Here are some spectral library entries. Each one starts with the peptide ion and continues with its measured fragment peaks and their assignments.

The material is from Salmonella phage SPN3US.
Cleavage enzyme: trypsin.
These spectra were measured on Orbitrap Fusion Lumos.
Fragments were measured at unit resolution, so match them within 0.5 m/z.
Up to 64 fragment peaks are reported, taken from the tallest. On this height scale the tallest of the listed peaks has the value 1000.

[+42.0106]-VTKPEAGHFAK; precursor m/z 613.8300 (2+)
114.15:73 "a1"
120.08:24 "imm. F"
129.09:384 "y1-H2O"
130.13:30
147.08:60 "y1"
169.17:49
171.07:170
173.11:30
181.07:32
197.06:130
207.12:85
212.21:23
215.16:74 "a2"
218.14:37 "y2"
223.26:37
224.13:34
225.11:326 "b2-H2O"
227.10:24
230.24:94
243.22:73
251.30:104
254.08:31
272.12:78
275.02:22
298.16:22
325.07:38
335.33:37
346.23:22
353.24:62 "b3-H2O"
365.23:37 "y3"
371.18:31 "b3"
422.82:39
428.65:73 "y8(2+)"
431.86:32
464.26:27
483.12:23
484.30:58
492.16:72
492.79:22 "y9(2+)"
496.23:28
502.22:42 "y4"
504.83:75
513.62:35
540.70:25
559.30:56 "y5"
579.28:24 "b5-H2O"
596.29:278
604.73:207 "p-H2O(2+)"
611.20:37
621.25:24
630.35:133 "y6"
639.28:91
682.39:24
710.31:101
728.26:34
759.27:62 "y7"
838.41:79 "y8-H2O"
856.32:1000 "y8"
857.30:119 "y8 iso1"
880.18:41
984.38:117 "y9"
985.39:25 "y9 iso1"
1008.34:28
1085.46:28 "y10"
Confidence: 85%